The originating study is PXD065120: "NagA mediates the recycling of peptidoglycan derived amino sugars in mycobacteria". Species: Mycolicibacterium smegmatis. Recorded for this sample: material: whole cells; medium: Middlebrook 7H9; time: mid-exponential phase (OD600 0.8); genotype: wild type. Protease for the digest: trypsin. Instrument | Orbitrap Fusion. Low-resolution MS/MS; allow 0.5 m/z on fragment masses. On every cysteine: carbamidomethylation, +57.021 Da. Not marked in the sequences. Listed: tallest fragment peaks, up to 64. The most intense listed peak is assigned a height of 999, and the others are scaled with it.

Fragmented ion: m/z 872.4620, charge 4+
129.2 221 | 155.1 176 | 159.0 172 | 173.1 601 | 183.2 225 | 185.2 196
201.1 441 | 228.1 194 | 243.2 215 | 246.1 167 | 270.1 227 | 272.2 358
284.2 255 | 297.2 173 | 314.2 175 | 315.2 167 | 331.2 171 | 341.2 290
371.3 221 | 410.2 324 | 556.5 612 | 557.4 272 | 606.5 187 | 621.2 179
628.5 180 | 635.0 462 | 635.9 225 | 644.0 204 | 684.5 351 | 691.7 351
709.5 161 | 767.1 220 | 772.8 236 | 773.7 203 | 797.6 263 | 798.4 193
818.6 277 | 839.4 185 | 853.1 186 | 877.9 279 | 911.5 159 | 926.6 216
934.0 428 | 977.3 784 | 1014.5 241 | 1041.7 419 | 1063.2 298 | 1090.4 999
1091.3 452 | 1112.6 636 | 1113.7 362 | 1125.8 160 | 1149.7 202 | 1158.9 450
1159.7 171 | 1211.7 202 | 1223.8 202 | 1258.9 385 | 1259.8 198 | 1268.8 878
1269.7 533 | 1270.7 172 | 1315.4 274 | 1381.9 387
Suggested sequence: LSTGSIEAVLAEHPAVAECAVIGVADELKGQVPR (prob. 99%)
PTMs: only the fixed ones
Molecular formula: C151H252N42O50S
Precursor mass error: +0.0 ppm
Bonds covered: 17 of 33
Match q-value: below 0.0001
Organism: Mycolicibacterium smegmatis
Precursor neutral mass: 3485.819 Da
Order taken from the database: L1-S2, T3-I6, A8-V9, A11-E12, P14-V21, A25-D26, G30-Q31, P33-R34
Fragment matches:
a2	173.1
b2-H2O	183.2
b2	201.1
y2	272.2
b3-H2O	284.2
b4-H2O	341.2
y3	371.3
y5	556.5
y5+i	557.4
y11^2	606.5
y12^2	635.0
y6	684.5
y13^2	691.7
y7	797.6
y8	926.6
y27^3	934.0
y28^3	977.3
y9 or y20^2	1041.7
y21^2	1090.4
y10	1112.6
y10+i	1113.7
y22-H2O^2	1149.7
y22^2	1158.9
y11	1211.7
y24^2	1258.9
y12	1268.8
y12+i	1269.7
y25^2	1315.4
y13	1381.9